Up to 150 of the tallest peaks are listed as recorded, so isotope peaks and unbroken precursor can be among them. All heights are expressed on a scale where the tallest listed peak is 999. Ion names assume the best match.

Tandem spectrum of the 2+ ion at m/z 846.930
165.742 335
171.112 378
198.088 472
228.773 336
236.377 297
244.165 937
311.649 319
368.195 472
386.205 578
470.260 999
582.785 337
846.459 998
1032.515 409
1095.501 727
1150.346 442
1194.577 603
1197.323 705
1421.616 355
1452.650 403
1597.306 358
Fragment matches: 171.112: b2 | 244.165: y2 | 368.195: b4-H2O | 386.205: b4 | 470.260: y4 | 1095.501: y9 | 1194.577: y10
Possible peptides:
- GINTLVTYDM(ox)VPEPK - highly likely
Elemental formula: C75H121N17O25S
Intensity explained: 45%
Bonds covered: 6 of 14
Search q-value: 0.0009
Precursor neutral mass: 1691.845 Da
Stretches of unproven order: G1-I2, N3-T4, T7-V11, P12-E13, P14-K15

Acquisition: BioID proximity labelling in gametocytes, streptavidin enrichment of biotinylated proteins, then LC-MS/MS proteomics. Sample details: organism: Plasmodium falciparum. Proteins were subjected to digestion with trypsin. The data were collected using HCD fragmentation.